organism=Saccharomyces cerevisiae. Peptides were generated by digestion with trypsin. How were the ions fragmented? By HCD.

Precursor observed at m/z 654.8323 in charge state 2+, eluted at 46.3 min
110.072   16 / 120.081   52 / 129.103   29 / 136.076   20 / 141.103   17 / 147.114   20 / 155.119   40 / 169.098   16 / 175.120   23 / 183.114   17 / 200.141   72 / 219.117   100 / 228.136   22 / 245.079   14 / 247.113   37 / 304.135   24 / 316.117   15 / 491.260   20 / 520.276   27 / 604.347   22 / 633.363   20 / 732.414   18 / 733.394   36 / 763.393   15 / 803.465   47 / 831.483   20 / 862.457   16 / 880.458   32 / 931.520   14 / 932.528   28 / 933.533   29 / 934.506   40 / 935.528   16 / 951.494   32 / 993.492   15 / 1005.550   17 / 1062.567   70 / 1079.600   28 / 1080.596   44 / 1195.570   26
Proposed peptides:
1. APFMVSTIDAEK 90%
Modifications: none
Calculated mass: 1307.6431 Da
Precursor mass error: +5.3 ppm
Matched intensity: 15%
Protein match: Proline dehydrogenase, mitochondrial (PUT1, P09368)
Position in protein: 249-260
Protein's organism: Saccharomyces cerevisiae
Precursor neutral mass: 1307.650 Da
Residues whose order the peaks leave open: A1-P2, S6-E11
Explained peaks:
120.081 immonium F
129.103 y1-H2O
141.103 a2
147.114 y1
169.098 b2
763.393 y7
862.457 y8
993.492 y9